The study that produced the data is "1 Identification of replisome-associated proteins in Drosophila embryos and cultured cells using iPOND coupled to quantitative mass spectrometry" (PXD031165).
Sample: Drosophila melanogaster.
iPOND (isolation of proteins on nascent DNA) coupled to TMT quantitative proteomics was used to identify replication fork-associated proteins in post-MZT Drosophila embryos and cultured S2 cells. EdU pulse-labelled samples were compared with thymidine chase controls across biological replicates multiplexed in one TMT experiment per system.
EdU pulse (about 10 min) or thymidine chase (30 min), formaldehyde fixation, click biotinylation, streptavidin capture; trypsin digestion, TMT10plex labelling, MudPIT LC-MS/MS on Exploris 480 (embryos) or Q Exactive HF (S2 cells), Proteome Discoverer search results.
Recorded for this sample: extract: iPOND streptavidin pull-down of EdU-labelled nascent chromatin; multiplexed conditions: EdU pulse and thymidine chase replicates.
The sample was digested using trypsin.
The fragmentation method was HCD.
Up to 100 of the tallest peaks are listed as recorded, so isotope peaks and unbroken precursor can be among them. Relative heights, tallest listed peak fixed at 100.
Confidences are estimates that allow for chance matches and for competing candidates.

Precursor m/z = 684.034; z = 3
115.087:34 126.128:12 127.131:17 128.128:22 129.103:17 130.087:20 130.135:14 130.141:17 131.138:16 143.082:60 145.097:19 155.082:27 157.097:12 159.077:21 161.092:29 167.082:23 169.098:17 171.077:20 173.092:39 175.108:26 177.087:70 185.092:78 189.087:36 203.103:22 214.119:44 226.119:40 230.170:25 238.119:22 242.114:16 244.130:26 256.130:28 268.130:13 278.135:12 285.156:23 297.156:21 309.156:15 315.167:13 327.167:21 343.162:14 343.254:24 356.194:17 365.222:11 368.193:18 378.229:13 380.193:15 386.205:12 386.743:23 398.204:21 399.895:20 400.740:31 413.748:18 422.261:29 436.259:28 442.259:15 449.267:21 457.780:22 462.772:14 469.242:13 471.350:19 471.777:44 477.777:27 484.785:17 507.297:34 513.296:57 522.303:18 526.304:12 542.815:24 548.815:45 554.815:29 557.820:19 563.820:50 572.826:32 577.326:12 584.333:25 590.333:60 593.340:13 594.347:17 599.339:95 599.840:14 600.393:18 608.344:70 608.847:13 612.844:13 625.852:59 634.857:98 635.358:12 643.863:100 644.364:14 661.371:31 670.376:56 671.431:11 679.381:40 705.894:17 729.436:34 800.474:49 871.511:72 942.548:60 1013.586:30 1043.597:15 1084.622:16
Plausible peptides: {"LK(+229.16)EEAAATTAAAAAATTTSA": "99%"}
Molecular formula: C83[13C]4H149N22[15N]O33; Calculated mass: 2049.0793 Da; Intensity explained: 65%; Precursor neutral mass: 2049.080 Da; Stretches of unproven order: L1-K2, A13-T17, S19-A20
Explained peaks: y2 = 177.087; y3 = 278.135; b2 = 471.350; b3 = 600.393; b4 = 729.436; b4++ = 365.222; b5 = 800.474; b5++ = 400.740; b6 = 871.511; b6++ = 436.259; b7 = 942.548; b7++ = 471.777; b8 = 1043.597; b8++ = 522.303; b9++ = 572.826; b10++ = 608.344; b11++ = 643.863; b12++ = 679.381; y2-H2O = 159.077; b7-H2O++ = 462.772; b8-H2O++ = 513.296; b9-H2O++ = 563.820; b10-H2O++ = 599.339; b11-H2O++ = 634.857; b12-H2O++ = 670.376; b13-H2O++ = 705.894; internal-AA-CO = 115.087; internal-AA = 143.082; internal-AT-CO = 145.097; internal-AT-H2O = 155.082; internal-TS-CO = 161.092; internal-TS-H2O = 171.077; internal-AT = 173.092; internal-TT-CO = 175.108; internal-TT-H2O = 185.092; internal-TS = 189.087; internal-TT = 203.103; internal-AAA = 214.119; internal-AAT-H2O = 226.119; internal-AAT = 244.130; internal-AAAA = 285.156; internal-AAAT = 315.167; internal-EAAA = 343.162; intact tag = 230.170; reporter ion = 126.128; reporter ion = 127.131; reporter ion = 128.128; reporter ion = 130.135; reporter ion = 130.141; reporter ion = 131.138; b10-H2O++ M+1 = 599.840; b10++ M+1 = 608.847; b11-H2O++ M+1 = 635.358; b11++ M+1 = 644.364